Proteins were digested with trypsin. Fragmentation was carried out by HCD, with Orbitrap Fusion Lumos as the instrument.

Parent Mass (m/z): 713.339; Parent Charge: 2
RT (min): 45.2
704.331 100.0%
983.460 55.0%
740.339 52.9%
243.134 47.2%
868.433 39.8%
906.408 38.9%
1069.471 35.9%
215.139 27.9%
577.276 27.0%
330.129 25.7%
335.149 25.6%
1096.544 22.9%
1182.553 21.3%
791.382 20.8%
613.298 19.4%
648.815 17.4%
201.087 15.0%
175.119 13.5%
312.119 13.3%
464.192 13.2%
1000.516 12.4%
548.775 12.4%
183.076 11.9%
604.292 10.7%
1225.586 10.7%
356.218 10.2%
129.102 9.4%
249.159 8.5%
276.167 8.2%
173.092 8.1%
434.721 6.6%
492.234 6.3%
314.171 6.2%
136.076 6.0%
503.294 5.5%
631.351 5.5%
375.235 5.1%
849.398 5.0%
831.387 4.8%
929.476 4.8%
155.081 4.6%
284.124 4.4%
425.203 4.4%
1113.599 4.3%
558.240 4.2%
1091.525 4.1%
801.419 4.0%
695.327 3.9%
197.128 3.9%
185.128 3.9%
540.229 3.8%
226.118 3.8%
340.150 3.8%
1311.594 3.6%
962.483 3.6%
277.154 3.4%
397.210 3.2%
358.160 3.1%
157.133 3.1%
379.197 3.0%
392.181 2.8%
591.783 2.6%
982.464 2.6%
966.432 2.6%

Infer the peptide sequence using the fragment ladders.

Precursor at m/z 713.339 and 2+, hence neutral mass 1424.663 Da.

y ions read from the C-terminal end; the starting point is water plus a proton (19.018):
y1 175.119: +156.101 = R
y2 335.149: +160.030 = C(+57.02)
y3 464.192: +129.043 = E
y4 577.276: +113.084 = L/I
y5 740.339: +163.063 = Y
y6 868.433: +128.094 = K
y7 983.460: +115.027 = D
y8 1096.544: +113.084 = L/I
y9 1225.586: +129.042 = E
What remains between the final y ion and the whole peptide (MH+)? 200.08 = a gap, perhaps A + E

b ladder as read from the N-terminus, with a proton (1.007) as the base:
b2 201.087: +200.080 = a gap, perhaps A + E
b3 330.129: +129.042 = E
b5 558.240: +228.111 = a gap, perhaps D + L/I, or E + V, or M + P
b7 849.398: +291.158 = a gap, perhaps K + Y
b8 962.483: +113.085 = L/I
b9 1091.525: +129.042 = E
From: last b ion; to: whole peptide (MH+ - H2O); difference: 316.14 = a gap, perhaps C(+57.02) + R

Together the steps give [200.080 Da]ELDKYLEC(+57.02)R, with each open stretch written as its mass. Each L may be isoleucine.

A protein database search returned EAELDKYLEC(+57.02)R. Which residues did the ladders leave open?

200.080: EA, 200.080 by calculation
The whole peptide comes to 1424.661 Da, against 1424.663 measured.

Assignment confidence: very strong
Peak labels: [(175.12, "y1 +R"), (335.15, "y2 +C(+57.02)"), (464.19, "y3 +E"), (577.28, "y4 +L"), (740.34, "y5 +Y"), (868.43, "y6 +K"), (434.72, "y6²⁺"), (983.46, "y7 +D"), (492.23, "y7²⁺"), (1096.54, "y8 +L"), (548.78, "y8²⁺"), (1225.59, "y9 +E"), (613.30, "y9²⁺"), (648.82, "y10²⁺ +A"), (201.09, "b2 +EA"), (330.13, "b3 +E"), (558.24, "b5 +LD"), (849.40, "b7 +KY"), (425.20, "b7²⁺"), (962.48, "b8 +L"), (1091.53, "b9 +E"), (966.43, "y7-NH3"), (604.29, "y9-H2O²⁺"), (183.08, "b2-H2O"), (312.12, "b3-H2O"), (540.23, "b5-H2O"), (831.39, "b7-H2O"), (173.09, "a2"), (704.33, "p-H2O²⁺"), (215.14, "internal EL-CO"), (243.13, "internal EL"), (249.16, "internal YL-CO"), (277.15, "internal YL"), (314.17, "internal AEL"), (340.15, "internal ELD-H2O"), (358.16, "internal ELD"), (136.08, "immonium Y")]